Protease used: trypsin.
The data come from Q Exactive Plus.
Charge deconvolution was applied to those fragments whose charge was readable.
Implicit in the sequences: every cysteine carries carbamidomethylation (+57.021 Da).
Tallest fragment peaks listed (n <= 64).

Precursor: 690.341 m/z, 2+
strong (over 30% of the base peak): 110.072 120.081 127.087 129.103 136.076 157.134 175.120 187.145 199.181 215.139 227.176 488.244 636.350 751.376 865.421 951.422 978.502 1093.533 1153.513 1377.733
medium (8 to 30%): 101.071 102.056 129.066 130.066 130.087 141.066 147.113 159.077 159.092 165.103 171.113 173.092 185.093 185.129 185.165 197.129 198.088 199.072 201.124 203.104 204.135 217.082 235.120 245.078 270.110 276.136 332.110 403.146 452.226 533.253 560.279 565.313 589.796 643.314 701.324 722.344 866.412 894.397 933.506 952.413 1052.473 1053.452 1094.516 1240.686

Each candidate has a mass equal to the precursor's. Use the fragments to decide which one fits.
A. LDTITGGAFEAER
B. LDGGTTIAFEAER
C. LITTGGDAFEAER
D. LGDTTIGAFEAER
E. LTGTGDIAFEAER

Answer: C (LITTGGDAFEAER). Matched fragment ions of the b and y series: 2 for A, 2 for B, 7 for C, 4 for D and 3 for E.

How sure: 99%
Peaks accounted for: {"1153.513": "y11", "199.181": "a2", "175.120": "y1", "120.081": "imm(F)", "951.422": "y9", "227.176": "b2", "1052.473": "y10", "102.056": "imm(E)", "722.344": "y6", "894.397": "y8"}